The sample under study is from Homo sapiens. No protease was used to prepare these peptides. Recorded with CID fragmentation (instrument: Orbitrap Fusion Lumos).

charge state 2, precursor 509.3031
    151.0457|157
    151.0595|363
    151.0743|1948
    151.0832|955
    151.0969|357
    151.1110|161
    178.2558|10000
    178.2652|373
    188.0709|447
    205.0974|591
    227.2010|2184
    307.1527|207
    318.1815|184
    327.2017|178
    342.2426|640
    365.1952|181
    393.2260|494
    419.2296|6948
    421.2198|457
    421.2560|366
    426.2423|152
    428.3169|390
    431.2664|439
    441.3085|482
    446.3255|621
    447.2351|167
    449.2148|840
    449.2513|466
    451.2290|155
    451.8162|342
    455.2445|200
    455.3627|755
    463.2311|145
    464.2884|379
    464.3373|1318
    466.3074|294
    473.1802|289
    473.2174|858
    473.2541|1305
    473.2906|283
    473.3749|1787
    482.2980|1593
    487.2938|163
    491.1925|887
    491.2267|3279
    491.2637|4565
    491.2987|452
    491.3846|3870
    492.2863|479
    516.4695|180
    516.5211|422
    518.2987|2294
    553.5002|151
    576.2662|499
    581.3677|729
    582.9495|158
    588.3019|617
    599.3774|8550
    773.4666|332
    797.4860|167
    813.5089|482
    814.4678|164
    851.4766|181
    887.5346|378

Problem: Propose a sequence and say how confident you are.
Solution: LTSVVVTLW
Conf.: firm, 99%

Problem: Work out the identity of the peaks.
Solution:
- 205.0974: y1
- 318.1815: y2
- 419.2296: y3
- 482.2980: b5-H2O
- 518.2987: y4
- 581.3677: b6-H2O
- 599.3774: b6
- 813.5089: b8

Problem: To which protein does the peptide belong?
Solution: Cyclin-dependent kinase 6 (CDK6, Q00534), residues 176 to 184.

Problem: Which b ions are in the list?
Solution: b6 and b8.

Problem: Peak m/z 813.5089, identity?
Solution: The ion b8 gives the peak at m/z 813.5089; it corresponds to the first 8 residues (LTSVVVTL), charge 1+.